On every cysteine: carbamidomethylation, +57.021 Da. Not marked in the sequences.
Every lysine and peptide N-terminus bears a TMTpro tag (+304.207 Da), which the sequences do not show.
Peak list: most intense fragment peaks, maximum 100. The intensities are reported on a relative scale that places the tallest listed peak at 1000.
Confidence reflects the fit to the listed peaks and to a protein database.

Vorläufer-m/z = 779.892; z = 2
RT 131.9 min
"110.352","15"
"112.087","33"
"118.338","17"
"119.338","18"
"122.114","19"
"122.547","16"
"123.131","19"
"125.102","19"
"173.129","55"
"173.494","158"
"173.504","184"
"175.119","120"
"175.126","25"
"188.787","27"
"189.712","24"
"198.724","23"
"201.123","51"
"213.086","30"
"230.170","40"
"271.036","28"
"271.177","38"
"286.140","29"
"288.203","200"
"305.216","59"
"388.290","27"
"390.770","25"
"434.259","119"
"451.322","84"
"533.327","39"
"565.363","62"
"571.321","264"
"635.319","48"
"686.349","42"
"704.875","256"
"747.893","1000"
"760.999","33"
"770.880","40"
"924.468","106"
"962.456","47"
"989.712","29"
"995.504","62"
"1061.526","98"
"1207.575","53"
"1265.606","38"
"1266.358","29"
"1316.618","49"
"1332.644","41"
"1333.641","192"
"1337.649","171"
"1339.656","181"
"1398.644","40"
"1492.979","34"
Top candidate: EVFEDAM(+15.99)EIR [0.99]
PTMs: oxidation on M7; Chemical formula: C61[13C]7H108N14[15N]2O23S; Theoretical neutral mass: 1557.7669 Da; Matched intensity: 52%; Bond coverage: 6 of 9; Protein: Nucleolin (Ncl, P09405); Position in protein: 413-422; Measured neutral mass: 1557.769 Da; Order not shown by the fragments: F3-D5, M7-E8
Fragment ions: 112.087 [imm. R-NH3], 175.119 [y1], 271.177 [y2-NH3], 288.203 [y2], 305.216 [intact tag], 434.259 [b1], 533.327 [b2], 571.321 [y5-CH4SO], 635.319 [y5], 686.349 [y6-CH4SO], 747.893 [parent-CH4SO++], 770.880 [parent-H2O++], 924.468 [b5], 962.456 [y8-CH4SO], 995.504 [b6], 1061.526 [y9-CH4SO]

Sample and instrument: Sample origin: Mus musculus. Digestion enzyme: trypsin. Recorded with HCD fragmentation (instrument: Orbitrap Fusion).